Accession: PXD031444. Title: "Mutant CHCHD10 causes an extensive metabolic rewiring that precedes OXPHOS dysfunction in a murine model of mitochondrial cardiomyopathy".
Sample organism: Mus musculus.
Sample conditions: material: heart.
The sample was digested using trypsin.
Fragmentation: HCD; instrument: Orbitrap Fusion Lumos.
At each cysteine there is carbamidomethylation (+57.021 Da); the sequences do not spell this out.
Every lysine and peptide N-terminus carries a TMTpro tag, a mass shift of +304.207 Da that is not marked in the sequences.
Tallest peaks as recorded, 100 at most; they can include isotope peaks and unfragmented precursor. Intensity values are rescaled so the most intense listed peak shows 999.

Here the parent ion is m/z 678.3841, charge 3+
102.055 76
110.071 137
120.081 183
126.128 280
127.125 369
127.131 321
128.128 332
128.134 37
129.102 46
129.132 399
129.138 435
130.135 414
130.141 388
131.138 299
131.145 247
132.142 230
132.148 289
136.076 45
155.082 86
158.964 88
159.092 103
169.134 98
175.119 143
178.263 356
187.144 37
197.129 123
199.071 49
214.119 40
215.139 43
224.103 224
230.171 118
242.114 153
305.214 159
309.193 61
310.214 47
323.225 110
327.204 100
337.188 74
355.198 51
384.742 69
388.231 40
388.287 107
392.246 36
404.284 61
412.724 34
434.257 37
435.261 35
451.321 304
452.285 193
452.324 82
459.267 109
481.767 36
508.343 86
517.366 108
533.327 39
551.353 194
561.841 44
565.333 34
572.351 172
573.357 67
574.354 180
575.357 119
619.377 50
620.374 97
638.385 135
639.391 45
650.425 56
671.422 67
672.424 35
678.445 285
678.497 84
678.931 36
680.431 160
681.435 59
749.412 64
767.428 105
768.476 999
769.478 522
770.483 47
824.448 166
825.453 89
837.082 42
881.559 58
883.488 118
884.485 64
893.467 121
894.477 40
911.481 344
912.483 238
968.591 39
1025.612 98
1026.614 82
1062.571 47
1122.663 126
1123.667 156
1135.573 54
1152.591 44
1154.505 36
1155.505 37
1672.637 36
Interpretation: FVSEGSPGSLPVLAAAAR, probability 99%
Modified residues: only the fixed ones; Chemical formula: C85[13C]7H150N22[15N]2O27; Calculated mass: 2032.1278 Da; Mass error: +1.3 ppm; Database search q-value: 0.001; Organism: Mus musculus; Observed mass: 2032.130 Da; Termini: one end was not made by the enzyme; Order taken from the database: none
Fragment annotation: [(175.119, "y(1)"), (388.231, "y(4)"), (459.267, "y(5)"), (572.351, "y(6)"), (671.422, "y(7)"), (768.476, "y(8)"), (384.742, "y(8)++"), (881.559, "y(9)"), (968.591, "y(10)"), (1025.612, "y(11)"), (1122.663, "y(12)"), (561.841, "y(12)++"), (452.285, "b(1)"), (551.353, "b(2)"), (638.385, "b(3)"), (767.428, "b(4)"), (824.448, "b(5)"), (911.481, "b(6)"), (1152.591, "b(9)"), (620.374, "b(3)-H2O"), (749.412, "b(4)-H2O"), (893.467, "b(6)-H2O"), (883.488, "a(6)"), (155.082, "int PG"), (169.134, "int PV-CO"), (197.129, "int PV"), (214.119, "int AAA"), (224.103, "int GSP-H2O"), (242.114, "int GSP"), (310.214, "int LPV"), (327.204, "int LAAA"), (355.198, "int PGSL"), (102.055, "E immonium"), (120.081, "F immonium"), (305.214, "tag ion"), (126.128, "reporter"), (127.125, "reporter"), (127.131, "reporter"), (128.128, "reporter"), (128.134, "reporter"), (129.132, "reporter"), (129.138, "reporter"), (130.135, "reporter"), (130.141, "reporter"), (131.138, "reporter"), (131.145, "reporter"), (132.142, "reporter"), (132.148, "reporter"), (573.357, "y(6) M+1"), (639.391, "b(3) M+1"), (672.424, "y(7) M+1"), (769.478, "y(8) M+1"), (770.483, "y(8) M+2"), (825.453, "b(5) M+1"), (884.485, "a(6) M+1"), (894.477, "b(6)-H2O M+1"), (912.483, "b(6) M+1"), (1026.614, "y(11) M+1"), (1123.667, "y(12) M+1")]